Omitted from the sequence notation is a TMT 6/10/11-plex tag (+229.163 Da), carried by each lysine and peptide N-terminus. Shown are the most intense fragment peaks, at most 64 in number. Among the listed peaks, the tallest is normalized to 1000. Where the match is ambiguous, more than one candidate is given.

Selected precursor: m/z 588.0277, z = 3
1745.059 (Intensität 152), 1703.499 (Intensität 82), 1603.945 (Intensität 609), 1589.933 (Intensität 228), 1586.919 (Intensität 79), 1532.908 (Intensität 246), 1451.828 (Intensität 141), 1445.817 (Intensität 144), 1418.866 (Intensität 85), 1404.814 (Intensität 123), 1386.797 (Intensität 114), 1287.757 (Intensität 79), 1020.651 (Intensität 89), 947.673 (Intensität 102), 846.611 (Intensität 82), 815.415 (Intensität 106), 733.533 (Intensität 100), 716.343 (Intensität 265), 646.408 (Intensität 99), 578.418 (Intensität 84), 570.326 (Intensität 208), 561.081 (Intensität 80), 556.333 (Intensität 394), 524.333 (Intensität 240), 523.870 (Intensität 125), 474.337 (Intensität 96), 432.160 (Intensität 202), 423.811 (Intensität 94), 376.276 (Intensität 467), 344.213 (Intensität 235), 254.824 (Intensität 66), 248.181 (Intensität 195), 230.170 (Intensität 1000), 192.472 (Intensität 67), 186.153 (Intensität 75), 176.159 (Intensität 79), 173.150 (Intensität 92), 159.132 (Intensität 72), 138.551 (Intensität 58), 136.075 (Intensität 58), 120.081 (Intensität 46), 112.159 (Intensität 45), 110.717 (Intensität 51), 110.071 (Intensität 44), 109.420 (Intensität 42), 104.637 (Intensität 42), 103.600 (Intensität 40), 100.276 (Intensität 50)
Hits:
* NQDEVTLKK (very strong)
Elemental formula: C69[13C]12H139N16[15N]3O23
Error: +0.4 ppm
Protein's organism: Canis lupus
Stretches of unproven order: Q2-E4
Ions assigned:
376.276  y(1)+
733.533  y(2)+
846.611  y(3)+
423.811  y(3)++
947.673  y(4)+
474.337  y(4)++
523.870  y(5)++
1418.866  y(8)+
344.213  b(1)+
716.343  b(4)+
815.415  b(5)+
1386.797  b(8)+
230.170  cleaved tag

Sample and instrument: The sample was sourced from Canis lupus familiaris. The proteins underwent trypsin digestion. Instrument used: Orbitrap Fusion Lumos.